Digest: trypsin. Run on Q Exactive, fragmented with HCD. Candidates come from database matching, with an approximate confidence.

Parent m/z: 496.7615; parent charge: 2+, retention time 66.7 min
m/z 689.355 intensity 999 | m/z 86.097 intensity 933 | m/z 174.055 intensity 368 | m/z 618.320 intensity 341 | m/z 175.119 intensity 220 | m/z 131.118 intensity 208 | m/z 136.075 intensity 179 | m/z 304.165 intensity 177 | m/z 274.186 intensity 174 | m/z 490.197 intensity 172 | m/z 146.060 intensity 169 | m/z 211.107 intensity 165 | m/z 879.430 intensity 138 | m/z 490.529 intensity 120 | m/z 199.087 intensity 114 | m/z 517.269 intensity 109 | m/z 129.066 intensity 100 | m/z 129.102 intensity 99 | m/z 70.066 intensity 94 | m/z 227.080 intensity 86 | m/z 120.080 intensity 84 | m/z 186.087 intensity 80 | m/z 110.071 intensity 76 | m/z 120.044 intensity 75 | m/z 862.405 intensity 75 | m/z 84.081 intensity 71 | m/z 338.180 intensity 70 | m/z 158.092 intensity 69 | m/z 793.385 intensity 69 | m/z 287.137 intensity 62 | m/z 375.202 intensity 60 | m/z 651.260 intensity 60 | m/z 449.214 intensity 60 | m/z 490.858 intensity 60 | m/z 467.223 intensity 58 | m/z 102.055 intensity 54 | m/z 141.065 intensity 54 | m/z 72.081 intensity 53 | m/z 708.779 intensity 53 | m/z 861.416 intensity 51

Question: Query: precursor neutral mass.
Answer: 991.508 Da, which is the difference m/z − 1.00728 multiplied by 2.

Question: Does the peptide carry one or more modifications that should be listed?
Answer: Yes, report oxidation to kynurenine on W2.

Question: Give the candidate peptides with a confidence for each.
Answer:
1. LW(kyn)ATNEVR 90%

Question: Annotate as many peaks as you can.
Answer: 175.119 (y1); 274.186 (y2); 517.269 (y4); 618.320 (y5); 689.355 (y6); 879.430 (y7); 304.165 (b2); 375.202 (b3); 158.092 (y1-NH3); 861.416 (y7-H2O); 862.405 (y7-NH3); 72.081 (Imm-V); 86.097 (Imm-L/I); 102.055 (Imm-E)

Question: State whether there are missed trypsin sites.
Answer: No.

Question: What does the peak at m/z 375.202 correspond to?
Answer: m/z 375.202 = b3; the first 3 residues (LWA), charge 1+.

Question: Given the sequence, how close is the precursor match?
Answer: The computed m/z is 496.7616; the error is therefore -0.2 ppm.